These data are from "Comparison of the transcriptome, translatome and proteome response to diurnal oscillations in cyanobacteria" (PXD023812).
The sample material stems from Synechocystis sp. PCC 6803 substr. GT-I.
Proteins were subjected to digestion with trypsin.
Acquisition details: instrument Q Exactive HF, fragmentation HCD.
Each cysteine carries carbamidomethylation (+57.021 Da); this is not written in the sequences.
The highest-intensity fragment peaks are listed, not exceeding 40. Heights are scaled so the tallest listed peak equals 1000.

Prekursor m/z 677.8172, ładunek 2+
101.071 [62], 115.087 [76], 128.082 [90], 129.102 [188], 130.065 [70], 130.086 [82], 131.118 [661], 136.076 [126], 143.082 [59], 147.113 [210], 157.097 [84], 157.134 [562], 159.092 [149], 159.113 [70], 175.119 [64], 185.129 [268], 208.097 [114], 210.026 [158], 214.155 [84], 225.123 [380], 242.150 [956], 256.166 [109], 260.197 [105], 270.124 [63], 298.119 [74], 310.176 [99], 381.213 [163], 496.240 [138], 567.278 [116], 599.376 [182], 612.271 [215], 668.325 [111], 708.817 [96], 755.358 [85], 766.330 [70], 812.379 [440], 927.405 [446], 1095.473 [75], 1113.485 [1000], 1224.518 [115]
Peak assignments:
y1 +K	147.113
y2 +Y	310.176
y3 +A	381.213
y4 +D	496.240
y5 +A	567.278
y6 +T	668.325
y7 +S	755.358
y8 +G	812.379
y9 +D	927.405
y10 +W	1113.485
b2 +IQ	242.150
y1-H2O	129.102
y1-NH3	130.086
y10-H2O	1095.473
y11-NH3	1224.518
y11-H2O²⁺	612.271
b2-NH3	225.123
a2	214.155
Q immonium	101.071
Y immonium	136.076
W immonium	159.092
Candidate: IQWDGSTADAYK (confidence 99%)
Modifications: none
Elemental formula: C60H87N15O21
Error: -0.2 ppm
Explained intensity: 64%
Cleavages seen: 10 of 11
From protein: ABC transporter (sll1041, P72734)
Protein positions: 230-241
Species: Synechocystis sp.